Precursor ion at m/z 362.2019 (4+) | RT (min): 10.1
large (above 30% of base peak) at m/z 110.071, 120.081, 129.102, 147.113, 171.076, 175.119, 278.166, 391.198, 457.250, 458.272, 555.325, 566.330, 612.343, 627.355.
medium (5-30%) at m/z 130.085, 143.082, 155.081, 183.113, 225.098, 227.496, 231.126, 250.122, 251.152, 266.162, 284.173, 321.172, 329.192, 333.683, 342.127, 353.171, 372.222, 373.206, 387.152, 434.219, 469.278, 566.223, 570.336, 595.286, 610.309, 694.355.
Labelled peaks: 129.102 -> y1-H2O, 110.071 -> imm(H), 147.113 -> y1, 284.173 -> y2, 595.286 -> b5, 266.162 -> y2-H2O, 130.085 -> y1-NH3, 183.113 -> b2-NH3, 694.355 -> b6
Assignment: AKHEEVLQNLHK (prob. 0.90)
Calculated monoisotopic mass: 1444.7787 Da; Mass error: -0.1 ppm; Matched intensity: 21%; Bond coverage: 4 of 11

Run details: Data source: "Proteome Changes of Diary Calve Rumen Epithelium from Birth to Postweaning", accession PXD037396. The biological source of the sample is Bos taurus. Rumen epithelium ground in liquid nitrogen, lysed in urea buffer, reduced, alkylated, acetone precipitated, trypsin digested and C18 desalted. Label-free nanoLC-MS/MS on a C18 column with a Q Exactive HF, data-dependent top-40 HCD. Experimental condition: strain: Holstein; material: rumen epithelium. Protease for the digest: trypsin. How were the spectra acquired? On Q Exactive HF, using HCD.